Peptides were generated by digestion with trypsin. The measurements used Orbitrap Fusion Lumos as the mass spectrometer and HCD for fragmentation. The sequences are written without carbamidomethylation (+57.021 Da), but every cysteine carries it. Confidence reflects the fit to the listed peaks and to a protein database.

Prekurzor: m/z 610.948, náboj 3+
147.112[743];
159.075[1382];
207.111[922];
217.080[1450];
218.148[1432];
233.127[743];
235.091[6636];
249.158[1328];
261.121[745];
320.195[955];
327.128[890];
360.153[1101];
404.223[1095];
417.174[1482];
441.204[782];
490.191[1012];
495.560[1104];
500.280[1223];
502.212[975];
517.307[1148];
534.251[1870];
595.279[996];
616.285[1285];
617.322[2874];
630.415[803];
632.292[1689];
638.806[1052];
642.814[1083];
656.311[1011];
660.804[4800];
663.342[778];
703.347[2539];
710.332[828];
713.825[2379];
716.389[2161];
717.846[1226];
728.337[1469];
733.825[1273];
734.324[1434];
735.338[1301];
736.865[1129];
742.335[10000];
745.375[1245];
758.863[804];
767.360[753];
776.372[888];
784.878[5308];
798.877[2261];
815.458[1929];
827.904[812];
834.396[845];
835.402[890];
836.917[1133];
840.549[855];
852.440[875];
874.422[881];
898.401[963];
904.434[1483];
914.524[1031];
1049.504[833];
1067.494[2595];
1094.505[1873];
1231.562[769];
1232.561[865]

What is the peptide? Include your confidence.
YPNDQVGRHPFDGITD
Chance of being right: 99%

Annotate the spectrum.
y2-H2O	217.080
a2	233.127
y2	235.091
b2	261.121
internal PND	327.128
internal PFD	360.153
internal PFDG	417.174
b4	490.191
y5-H2O	502.212
b9²⁺	534.251
b11²⁺	656.311
b12²⁺	713.825
b13-NH3²⁺	733.825
b13-NH3²⁺+i	734.324
b13²⁺	742.335
b14²⁺	798.877
b9	1067.494

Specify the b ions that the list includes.
b2, b4, b9, b11, b12, b13 and b14.

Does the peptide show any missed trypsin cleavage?
1 found, after R8.

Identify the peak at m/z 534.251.
m/z 534.251 is labelled b9²⁺, which refers to the first 9 residues (YPNDQVGRH), charge 2+.

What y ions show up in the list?
y2.